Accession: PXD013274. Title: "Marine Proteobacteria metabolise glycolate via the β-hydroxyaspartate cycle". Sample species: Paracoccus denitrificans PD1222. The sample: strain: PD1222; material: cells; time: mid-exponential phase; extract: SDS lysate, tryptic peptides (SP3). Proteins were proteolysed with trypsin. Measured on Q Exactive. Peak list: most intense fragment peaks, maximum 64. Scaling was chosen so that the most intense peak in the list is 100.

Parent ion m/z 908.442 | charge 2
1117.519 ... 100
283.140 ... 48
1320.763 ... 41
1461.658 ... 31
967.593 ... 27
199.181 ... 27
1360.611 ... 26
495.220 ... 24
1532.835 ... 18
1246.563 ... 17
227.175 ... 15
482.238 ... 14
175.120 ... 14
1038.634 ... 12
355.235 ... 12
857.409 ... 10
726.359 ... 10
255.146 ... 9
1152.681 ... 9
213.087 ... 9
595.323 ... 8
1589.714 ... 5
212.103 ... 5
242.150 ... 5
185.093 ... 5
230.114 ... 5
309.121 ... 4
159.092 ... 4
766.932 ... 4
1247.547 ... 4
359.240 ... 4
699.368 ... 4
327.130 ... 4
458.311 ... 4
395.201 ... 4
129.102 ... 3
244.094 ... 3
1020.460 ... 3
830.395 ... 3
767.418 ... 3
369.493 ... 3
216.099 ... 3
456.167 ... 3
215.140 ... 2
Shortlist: {"LLQTNEPYMMLSGYR": "very strong, 99%"}
Theoretical neutral mass: 1814.8695 Da
Share of listed intensity explained: 56%
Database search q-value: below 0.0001
Source protein: Murein endopeptidase K (Pden_1238, A1B1E9)
Protein positions: 100-114
Taxon: Paracoccus denitrificans
Neutral mass: 1814.869 Da
Residues the ladder does not order: G13-Y14
Peak labels:
y1	175.120
y3	395.201
y4	482.238
y5	595.323
y6	726.359
y7	857.409
y8	1020.460
y9	1117.519
y10	1246.563
y11	1360.611
y12	1461.658
y13	1589.714
b2	227.175
b3	355.235
b6	699.368
a2	199.181
int QT-H2O	212.103
int TN	216.099
int QT	230.114
int LQ	242.150
int NE	244.094